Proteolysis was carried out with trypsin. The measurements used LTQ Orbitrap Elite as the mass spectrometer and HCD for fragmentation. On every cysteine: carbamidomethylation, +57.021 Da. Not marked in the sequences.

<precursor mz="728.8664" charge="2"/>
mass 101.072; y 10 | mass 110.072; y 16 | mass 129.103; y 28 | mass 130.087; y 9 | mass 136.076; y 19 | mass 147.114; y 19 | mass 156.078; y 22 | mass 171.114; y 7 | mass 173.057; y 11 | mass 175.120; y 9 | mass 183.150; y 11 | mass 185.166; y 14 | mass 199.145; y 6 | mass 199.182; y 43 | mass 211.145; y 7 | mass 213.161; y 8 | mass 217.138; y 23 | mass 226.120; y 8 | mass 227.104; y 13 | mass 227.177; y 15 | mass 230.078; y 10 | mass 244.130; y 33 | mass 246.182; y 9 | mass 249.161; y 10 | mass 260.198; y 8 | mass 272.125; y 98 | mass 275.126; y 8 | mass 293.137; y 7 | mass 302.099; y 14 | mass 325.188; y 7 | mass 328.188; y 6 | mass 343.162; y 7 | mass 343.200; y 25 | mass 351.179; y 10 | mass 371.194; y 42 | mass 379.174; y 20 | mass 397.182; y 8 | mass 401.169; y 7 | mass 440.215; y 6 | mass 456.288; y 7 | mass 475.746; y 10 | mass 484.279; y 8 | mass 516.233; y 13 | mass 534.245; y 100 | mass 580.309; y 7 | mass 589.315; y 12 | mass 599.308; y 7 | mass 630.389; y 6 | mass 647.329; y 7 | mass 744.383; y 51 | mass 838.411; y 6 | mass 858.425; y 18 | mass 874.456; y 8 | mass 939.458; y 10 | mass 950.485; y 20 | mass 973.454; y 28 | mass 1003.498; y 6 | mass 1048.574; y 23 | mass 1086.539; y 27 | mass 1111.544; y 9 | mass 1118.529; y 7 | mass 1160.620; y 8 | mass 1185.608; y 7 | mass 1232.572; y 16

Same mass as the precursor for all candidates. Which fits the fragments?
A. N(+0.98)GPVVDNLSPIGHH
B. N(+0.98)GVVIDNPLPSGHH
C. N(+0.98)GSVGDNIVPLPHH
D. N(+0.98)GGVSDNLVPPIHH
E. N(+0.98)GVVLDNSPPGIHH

Answer: B
Matched b and y ions per candidate: 5 for A, 14 for B, 3 for C, 4 for D and 12 for E.

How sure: very strong, 98%
Interpreted peaks: 156.078 = y1 +H, 293.137 = y2 +H, 534.245 = y5 +PSG, 647.329 = y6 +L, 744.383 = y7 +P, 858.425 = y8 +N, 973.454 = y9 +D, 1086.539 = y10 +I, 1185.608 = y11 +V, 173.057 = b2 +N(+0.98)G, 272.125 = b3 +V, 371.194 = b4 +V, 484.279 = b5 +I, 599.308 = b6 +D, 275.126 = y2-18, 516.233 = y5-18, 244.130 = a3, 343.200 = a4, 456.288 = a5, 183.150 = int PL-28, 185.166 = int VI-28, 199.145 = int VV, 211.145 = int PL, 213.161 = int VI, 230.078 = int DN, 325.188 = int NPL, 328.188 = int VID, 343.162 = int IDN, 379.174 = int PSGH, 440.215 = int IDNP, 589.315 = int PLPSGH, 110.072 = H immonium